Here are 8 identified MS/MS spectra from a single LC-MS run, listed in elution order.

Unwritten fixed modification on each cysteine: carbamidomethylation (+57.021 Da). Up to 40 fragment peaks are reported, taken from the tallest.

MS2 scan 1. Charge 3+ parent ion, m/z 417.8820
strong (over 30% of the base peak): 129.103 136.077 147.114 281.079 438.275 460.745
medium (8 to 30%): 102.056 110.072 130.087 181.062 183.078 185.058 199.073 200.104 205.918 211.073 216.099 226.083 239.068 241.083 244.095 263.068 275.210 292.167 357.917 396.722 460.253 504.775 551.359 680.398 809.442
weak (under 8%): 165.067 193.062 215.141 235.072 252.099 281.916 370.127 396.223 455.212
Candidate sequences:
- NEAQEEIYKK (prob. 0.99)
Peak identities: 102.056 is imm E | 129.103 is y1-H2O | 130.087 is y1-NH3 | 136.077 is imm Y | 147.114 is y1 | 200.104 is int AQ | 216.099 is a2 | 226.083 is b2-H2O | 244.095 is b2 | 275.210 is y2 | 292.167 is int YK | 396.223 is y6-H2O 2+ | 438.275 is y3 | 460.253 is y7-H2O 2+ | 460.745 is y7-NH3 2+ | 504.775 is y8 2+ | 551.359 is y4 | 680.398 is y5 | 809.442 is y6

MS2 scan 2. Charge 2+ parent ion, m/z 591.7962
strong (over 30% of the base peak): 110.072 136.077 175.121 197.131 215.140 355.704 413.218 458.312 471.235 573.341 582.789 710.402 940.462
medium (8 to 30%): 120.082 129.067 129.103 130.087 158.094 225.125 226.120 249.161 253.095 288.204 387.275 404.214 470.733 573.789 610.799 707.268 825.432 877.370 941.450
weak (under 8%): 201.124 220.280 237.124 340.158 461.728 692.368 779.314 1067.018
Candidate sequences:
- EIDDHDAVLR (prob. 0.99)
Peak identities: 110.072 is imm H | 158.094 is y1-NH3 | 175.121 is y1 | 215.140 is a2 | 225.125 is b2-H2O | 253.095 is int DH | 288.204 is y2 | 340.158 is b3-H2O | 355.704 is y6 2+ | 387.275 is y3 | 404.214 is y7-H2O 2+ | 413.218 is y7 2+ | 458.312 is y4 | 461.728 is y8-H2O 2+ | 470.733 is y8 2+ | 573.341 is y5 | 582.789 is p-H2O 2+ | 707.268 is b6-H2O | 710.402 is y6 | 825.432 is y7 | 877.370 is b8-H2O | 940.462 is y8

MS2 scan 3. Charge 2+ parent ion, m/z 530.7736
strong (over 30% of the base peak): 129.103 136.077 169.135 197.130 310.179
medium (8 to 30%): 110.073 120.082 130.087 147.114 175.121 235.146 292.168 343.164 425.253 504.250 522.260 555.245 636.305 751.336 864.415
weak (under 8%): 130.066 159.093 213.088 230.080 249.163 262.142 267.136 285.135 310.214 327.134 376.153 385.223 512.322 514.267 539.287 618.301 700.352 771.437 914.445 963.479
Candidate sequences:
- PVIDNPN[Deamidated]YK (prob. 0.99)
Peak identities: 129.103 is y1-H2O | 130.087 is y1-NH3 | 136.077 is imm Y | 147.114 is y1 | 169.135 is a2 | 197.130 is b2 | 213.088 is int PN[Deamidated] | 230.080 is int DN | 292.168 is y2-H2O | 310.179 is y2 | 310.214 is b3 | 327.134 is int DNP | 343.164 is int IDN | 376.153 is int PN[Deamidated]Y | 504.250 is y4-H2O | 522.260 is y4 | 539.287 is b5 | 636.305 is y5 | 751.336 is y6 | 864.415 is y7 | 963.479 is y8

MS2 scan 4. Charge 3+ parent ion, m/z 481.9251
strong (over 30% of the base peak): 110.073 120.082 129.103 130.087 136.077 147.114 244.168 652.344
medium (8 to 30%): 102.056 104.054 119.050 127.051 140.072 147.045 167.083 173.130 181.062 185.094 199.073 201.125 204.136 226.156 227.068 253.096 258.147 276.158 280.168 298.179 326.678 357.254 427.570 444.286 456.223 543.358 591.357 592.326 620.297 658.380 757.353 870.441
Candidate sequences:
- YPSLLLHSQEEK (prob. 0.99)
Peak identities: 102.056 is imm E | 110.073 is imm H | 129.103 is y1-H2O | 130.087 is y1-NH3 | 136.077 is imm Y | 147.114 is y1 | 258.147 is y2-H2O | 276.158 is y2 | 280.168 is int PSL-H2O | 298.179 is int PSL | 427.570 is y11 3+ | 592.326 is y10 2+ | 620.297 is y5 | 757.353 is y6 | 870.441 is y7

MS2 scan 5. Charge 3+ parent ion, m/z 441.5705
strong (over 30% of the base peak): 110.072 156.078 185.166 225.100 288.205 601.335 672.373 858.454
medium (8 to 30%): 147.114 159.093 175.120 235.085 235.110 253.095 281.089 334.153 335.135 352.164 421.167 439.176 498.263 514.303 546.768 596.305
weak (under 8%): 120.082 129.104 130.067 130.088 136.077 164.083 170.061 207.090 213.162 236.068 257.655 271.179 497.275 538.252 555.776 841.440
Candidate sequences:
- IVN[Deamidated]HWASPELR (prob. 0.99)
Peak identities: 110.072 is imm H | 159.093 is imm W | 175.120 is y1 | 185.166 is a2 | 213.162 is b2 | 225.100 is int N[Deamidated]H-CO | 253.095 is int N[Deamidated]H | 257.655 is y4 2+ | 271.179 is y2-NH3 | 288.205 is y2 | 352.164 is int VN[Deamidated]H | 439.176 is int N[Deamidated]HW | 497.275 is y4-NH3 | 498.263 is y8 2+ | 514.303 is y4 | 546.768 is y9-H2O 2+ | 555.776 is y9 2+ | 596.305 is y10-H2O 2+ | 601.335 is y5 | 672.373 is y6 | 858.454 is y7

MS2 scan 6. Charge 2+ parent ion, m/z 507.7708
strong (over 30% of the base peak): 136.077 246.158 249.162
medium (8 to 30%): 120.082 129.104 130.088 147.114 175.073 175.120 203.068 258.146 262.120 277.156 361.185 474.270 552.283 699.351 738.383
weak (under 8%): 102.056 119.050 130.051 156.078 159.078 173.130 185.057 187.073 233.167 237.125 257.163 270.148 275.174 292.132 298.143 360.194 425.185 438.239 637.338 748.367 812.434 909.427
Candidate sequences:
- YLTYLN[Deamidated]AR (prob. 0.99)
Peak identities: 136.077 is imm Y | 159.078 is int N[Deamidated]A-CO | 175.120 is y1 | 187.073 is int N[Deamidated]A | 246.158 is y2 | 249.162 is a2 | 277.156 is b2 | 360.194 is b3-H2O | 361.185 is y3 | 474.270 is y4 | 637.338 is y5 | 738.383 is y6

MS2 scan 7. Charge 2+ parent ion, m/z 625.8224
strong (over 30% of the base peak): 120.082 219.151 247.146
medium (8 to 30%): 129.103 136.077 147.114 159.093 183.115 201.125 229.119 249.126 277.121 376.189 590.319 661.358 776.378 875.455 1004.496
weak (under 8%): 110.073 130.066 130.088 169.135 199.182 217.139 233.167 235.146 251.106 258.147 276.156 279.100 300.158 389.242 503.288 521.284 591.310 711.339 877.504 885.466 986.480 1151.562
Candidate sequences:
- VFEVN[Deamidated]ASNLEK (prob. 0.99)
Peak identities: 120.082 is imm F | 129.103 is y1-H2O | 130.088 is y1-NH3 | 147.114 is y1 | 201.125 is int EV-CO | 219.151 is a2 | 229.119 is int EV | 247.146 is b2 | 249.126 is int FE-CO | 258.147 is y2-H2O | 276.156 is y2 | 277.121 is int FE | 376.189 is b3 | 389.242 is y3 | 503.288 is y4 | 590.319 is y5 | 661.358 is y6 | 776.378 is y7 | 875.455 is y8 | 986.480 is y9-H2O | 1004.496 is y9 | 1151.562 is y10

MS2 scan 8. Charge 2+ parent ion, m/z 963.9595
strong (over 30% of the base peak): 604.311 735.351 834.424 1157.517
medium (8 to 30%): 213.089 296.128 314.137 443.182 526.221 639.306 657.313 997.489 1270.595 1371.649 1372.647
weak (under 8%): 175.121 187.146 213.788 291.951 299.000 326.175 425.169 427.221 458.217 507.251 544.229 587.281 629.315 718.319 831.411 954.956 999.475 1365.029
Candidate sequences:
- IPDTETLCYVMPSSSAR (prob. 0.99)
Peak identities: 175.121 is y1 | 213.089 is int PD | 296.128 is int PDT-H2O | 314.137 is int PDT | 326.175 is b3 | 427.221 is b4 | 443.182 is int PDTE | 507.251 is y5 | 544.229 is int PDTET | 587.281 is y6-NH3 | 604.311 is y6 | 629.315 is a6 | 639.306 is b6-H2O | 657.313 is b6 | 718.319 is y7-NH3 | 735.351 is y7 | 834.424 is y8 | 954.956 is p-H2O 2+ | 997.489 is y9 | 1157.517 is y10 | 1270.595 is y11 | 1371.649 is y12 | 1372.647 is y12 isotope

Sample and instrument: The biological material was derived from Homo sapiens. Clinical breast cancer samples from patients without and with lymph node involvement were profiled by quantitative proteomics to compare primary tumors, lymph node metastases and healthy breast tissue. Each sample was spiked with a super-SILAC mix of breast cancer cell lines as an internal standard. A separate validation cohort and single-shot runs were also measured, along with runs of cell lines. Recorded for this sample: material: cell line. Proteolytic enzyme: trypsin. Fragmented by HCD.